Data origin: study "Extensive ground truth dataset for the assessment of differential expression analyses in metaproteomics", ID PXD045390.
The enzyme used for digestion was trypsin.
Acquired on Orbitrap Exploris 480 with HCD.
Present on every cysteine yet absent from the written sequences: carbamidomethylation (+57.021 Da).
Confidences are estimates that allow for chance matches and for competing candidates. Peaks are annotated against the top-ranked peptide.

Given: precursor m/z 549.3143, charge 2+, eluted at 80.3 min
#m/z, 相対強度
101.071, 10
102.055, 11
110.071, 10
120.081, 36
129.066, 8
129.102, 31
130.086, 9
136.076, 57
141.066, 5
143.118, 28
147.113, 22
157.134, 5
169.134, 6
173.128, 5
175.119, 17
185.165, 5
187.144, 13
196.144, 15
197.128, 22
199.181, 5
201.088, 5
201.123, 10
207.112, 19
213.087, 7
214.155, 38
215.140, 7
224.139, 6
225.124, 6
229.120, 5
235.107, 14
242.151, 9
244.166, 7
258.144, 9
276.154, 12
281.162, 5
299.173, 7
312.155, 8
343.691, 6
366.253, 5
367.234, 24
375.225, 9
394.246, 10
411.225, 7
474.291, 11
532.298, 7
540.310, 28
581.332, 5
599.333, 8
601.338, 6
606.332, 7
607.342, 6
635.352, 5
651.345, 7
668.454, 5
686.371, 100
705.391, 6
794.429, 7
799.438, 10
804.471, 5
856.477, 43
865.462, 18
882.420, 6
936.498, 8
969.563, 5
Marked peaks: 101.071 (a1); 102.055 (imm E); 129.102 (y1-18); 130.086 (y1-17); 147.113 (y1); 201.123 (VE-28 internal); 213.087 (PD internal); 214.155 (a2); 224.139 (b2-18); 225.124 (b2-17); 229.120 (VE internal); 242.151 (b2); 258.144 (y2-18); 276.154 (y2); 281.162 (b3-18); 299.173 (b3); 312.155 (PDV internal); 343.691 (y6^2+); 375.225 (y3); 394.246 (b4-18); 411.225 (PDVV internal); 474.291 (y4); 540.310 (parent-18^2+); 606.332 (b6-18); 686.371 (y6); 705.391 (b7-18); 804.471 (b8-18); 856.477 (y8); 969.563 (y9)
Match: QIGIPDVVEK (confidence 99%)
Elemental formula: C49H84N12O16; Calculated mass: 1096.6128 Da; Mass error: +1.1 ppm; Backbone bonds with an ion: 8 of 9; Precursor neutral mass: 1096.614 Da; Residues whose order the peaks leave open: P5-D6